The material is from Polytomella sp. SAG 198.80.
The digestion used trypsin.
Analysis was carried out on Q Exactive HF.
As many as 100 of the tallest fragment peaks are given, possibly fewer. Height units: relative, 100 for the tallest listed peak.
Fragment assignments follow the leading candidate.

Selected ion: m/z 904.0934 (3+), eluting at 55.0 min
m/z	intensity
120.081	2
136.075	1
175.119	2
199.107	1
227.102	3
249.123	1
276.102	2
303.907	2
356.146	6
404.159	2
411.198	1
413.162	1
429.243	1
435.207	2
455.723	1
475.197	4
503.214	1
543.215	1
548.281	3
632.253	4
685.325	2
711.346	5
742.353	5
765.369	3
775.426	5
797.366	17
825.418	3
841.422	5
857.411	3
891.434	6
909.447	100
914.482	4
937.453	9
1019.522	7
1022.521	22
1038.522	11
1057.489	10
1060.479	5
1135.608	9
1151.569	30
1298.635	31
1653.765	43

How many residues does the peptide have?
23 amino acid residues.

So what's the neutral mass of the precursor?
2709.258 Da, the result of (m/z minus 1.00728) times 3.

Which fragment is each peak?
y1 at 175.119, y3 at 435.207, y4 at 548.281, y5 at 711.346, y7 at 909.447, y8 at 1022.521, y9 at 1151.569, y10 at 1298.635, y13 at 1653.765, b2 at 276.102, b3 at 404.159, b4 at 475.197, b6 at 685.325, b7 at 742.353, b8 at 841.422, b10 at 1057.489, y7-H2O at 891.434, b4-CH4SO at 411.198, internal-PT at 199.107, internal-EP at 227.102, internal-EPE at 356.146, internal-PEEF at 503.214, internal-PEEFE at 632.253, immonium F at 120.081, immonium Y at 136.075

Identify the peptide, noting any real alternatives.
  M(+15.99)QQAPLGVSEPEEFELPTYLMER | 99%